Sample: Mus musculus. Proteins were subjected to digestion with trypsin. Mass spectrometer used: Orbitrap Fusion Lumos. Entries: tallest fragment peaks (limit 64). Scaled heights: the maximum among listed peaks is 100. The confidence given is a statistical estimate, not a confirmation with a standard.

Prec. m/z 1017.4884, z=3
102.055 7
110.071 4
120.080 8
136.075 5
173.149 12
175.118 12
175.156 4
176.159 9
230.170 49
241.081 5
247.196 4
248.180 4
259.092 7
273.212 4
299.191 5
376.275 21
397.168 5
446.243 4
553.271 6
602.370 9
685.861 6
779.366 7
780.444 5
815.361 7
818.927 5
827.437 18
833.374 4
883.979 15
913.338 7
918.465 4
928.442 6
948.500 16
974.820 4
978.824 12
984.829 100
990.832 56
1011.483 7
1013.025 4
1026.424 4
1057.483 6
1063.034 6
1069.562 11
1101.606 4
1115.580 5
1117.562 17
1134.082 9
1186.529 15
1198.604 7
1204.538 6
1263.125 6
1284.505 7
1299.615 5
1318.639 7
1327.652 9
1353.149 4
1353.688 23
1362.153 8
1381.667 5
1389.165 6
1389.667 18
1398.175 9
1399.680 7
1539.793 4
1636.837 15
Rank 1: [TMT6plex]-S[Phospho]EEEELEELPSVPRPLQPEFSGSR
Confidence in the match: confident
Other candidates: none
Modifications: a TMT 6/10/11-plex tag on the N-terminus and phosphorylation on S1; Theoretical neutral mass: 3049.4484 Da; Error: -1.7 ppm; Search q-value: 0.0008; Source protein: Striated muscle-specific serine/threonine-protein kinase (Speg, Q62407); Measured neutral mass: 3049.443 Da; Cleavage: one end was not made by the enzyme
Annotation:
ion	m/z
Imm-E	102.055
Imm-F	120.080
y1	175.118
cleaved tag	230.170
int. EE-H2O	241.081
int. EE	259.092
b1	397.168
y5	553.271
y12++	685.861
y7	779.366
b5-H3PO4	815.361
y15-NH3++	818.927
y15++	827.437
y16++	883.979
b5	913.338
b14-H3PO4++	918.465
b6-H3PO4	928.442
y17++	948.500
parent-H3PO4+++	984.829
parent-H2O+++	1011.483
y18++	1013.025
b6	1026.424
b7-H3PO4	1057.483
y19++	1069.562
y10	1117.562
y20++	1134.082
b8-H3PO4	1186.529
y21++	1198.604
y22++	1263.125
b8	1284.505
b9-H3PO4	1299.615
y23-H2O++	1318.639
y23++	1327.652
y12-NH3	1353.688
y14-NH3	1539.793
y15-NH3	1636.837